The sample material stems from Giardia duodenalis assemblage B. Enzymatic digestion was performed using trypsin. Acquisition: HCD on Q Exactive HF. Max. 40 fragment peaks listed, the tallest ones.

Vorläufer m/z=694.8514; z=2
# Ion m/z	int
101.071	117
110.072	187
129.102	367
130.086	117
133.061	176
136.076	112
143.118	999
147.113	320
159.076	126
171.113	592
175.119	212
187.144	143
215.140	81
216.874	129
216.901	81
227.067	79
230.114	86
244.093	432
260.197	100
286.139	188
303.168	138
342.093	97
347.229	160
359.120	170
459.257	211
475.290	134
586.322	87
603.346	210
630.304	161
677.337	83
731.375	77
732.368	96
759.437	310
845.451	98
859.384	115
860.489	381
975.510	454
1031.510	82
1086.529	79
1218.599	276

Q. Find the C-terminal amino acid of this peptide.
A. Lysine, symbol K.

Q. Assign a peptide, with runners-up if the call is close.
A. AVDQDTGVQQSIK (prob. 99%)

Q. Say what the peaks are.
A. imm. Q 101.07; y1-18 129.10; y1-17 130.09; a2 143.12; y1 147.11; internal TG 159.08; b2 171.11; internal DQ 244.09; y2 260.20; b3 286.14; y3 347.23; internal DQD 359.12; y4 475.29; y5-17 586.32; y5 603.35; y7 759.44; y8 860.49; y9 975.51; y11 1218.60

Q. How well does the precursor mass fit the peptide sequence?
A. Taking 694.8544 as the calculated m/z, the error equals -4.4 ppm.

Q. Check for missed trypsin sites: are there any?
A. None were missed.

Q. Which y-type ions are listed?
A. y1, y2, y3, y4, y5, y7, y8, y9 and y11.